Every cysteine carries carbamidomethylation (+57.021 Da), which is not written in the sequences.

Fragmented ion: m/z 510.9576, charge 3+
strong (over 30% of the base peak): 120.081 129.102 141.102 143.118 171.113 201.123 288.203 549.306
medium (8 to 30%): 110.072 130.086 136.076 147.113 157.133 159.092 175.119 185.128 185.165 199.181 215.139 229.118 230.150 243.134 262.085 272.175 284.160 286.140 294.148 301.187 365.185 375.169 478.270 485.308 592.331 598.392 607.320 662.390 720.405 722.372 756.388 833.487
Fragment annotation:
| m/z | ion |
|---|---|
| 129.102 | y_1-H2O |
| 130.086 | y_1-NH3 |
| 143.118 | a_2 |
| 147.113 | y_1 |
| 171.113 | b_2 |
| 230.150 | y_2-CH4SO |
| 294.148 | y_2 |
| 301.187 | y_3-CH4SO |
| 365.185 | y_3 |
| 478.270 | y_4 |
| 485.308 | y_5-CH4SO |
| 549.306 | y_5 |
| 598.392 | y_6-CH4SO |
| 662.390 | y_6 |
| 756.388 | b_7 |
First choice: VALETNQLIALAM[Oxidation]K (prob. 99%)
Chemical formula: C67H119N17O21S
Calculated monoisotopic mass: 1529.8487 Da
Explained intensity: 41%
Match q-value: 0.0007
Organism: Coprothermobacter proteolyticus
Measured neutral mass: 1529.851 Da
Residues whose order the peaks leave open: V1-A2, L3-Q7

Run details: Protein cleavage by trypsin. Note that the data were acquired on Q Exactive with HCD fragmentation.